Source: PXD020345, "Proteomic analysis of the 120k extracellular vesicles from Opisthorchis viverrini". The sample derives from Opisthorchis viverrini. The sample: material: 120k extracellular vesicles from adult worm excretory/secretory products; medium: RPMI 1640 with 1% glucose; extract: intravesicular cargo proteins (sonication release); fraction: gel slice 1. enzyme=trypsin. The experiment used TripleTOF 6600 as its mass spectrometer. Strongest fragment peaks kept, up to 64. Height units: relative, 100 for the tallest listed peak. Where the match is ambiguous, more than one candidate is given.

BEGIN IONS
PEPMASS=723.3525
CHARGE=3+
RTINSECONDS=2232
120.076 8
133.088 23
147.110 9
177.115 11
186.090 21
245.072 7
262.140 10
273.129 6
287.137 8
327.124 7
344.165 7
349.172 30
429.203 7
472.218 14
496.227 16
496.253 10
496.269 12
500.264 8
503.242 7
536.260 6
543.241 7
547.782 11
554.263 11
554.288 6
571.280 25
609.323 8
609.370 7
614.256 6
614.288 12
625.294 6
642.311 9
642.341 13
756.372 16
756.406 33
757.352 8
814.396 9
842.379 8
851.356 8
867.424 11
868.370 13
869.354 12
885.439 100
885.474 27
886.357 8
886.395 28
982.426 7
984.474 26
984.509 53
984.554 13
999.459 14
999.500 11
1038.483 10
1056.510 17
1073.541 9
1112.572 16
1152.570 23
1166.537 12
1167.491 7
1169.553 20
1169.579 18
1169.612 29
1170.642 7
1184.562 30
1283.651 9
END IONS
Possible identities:
1. ANSAQVADELGQVEFLFSDK - confident, 99%
Formula: C95H146N24O34
Calculated mass: 2167.0433 Da
Error: -3.5 ppm
Bond coverage: 18 of 19
Measured neutral mass: 2167.036 Da
Annotation:
147.110 → y1
186.090 → b2
262.140 → y2
273.129 → b3
287.137 → int. SAQ
327.124 → b4-NH3
344.165 → b4
349.172 → y3
429.203 → int. ADEL
472.218 → b5
496.253 → y4
547.782 → y9-H2O^2+
554.263 → b6-NH3
571.280 → b6
609.323 → y5
625.294 → b7-NH3
642.311 → b7
756.406 → y6
757.352 → b8
867.424 → y7-H2O
868.370 → b9-H2O
869.354 → b9-NH3
885.439 → y7
886.395 → b9
982.426 → b10-NH3
984.509 → y8
999.459 → b10
1038.483 → b11-H2O
1056.510 → b11
1112.572 → y9
1152.570 → y10-NH3
1166.537 → b12-H2O
1167.491 → b12-NH3
1169.579 → y10
1184.562 → b12
1283.651 → b13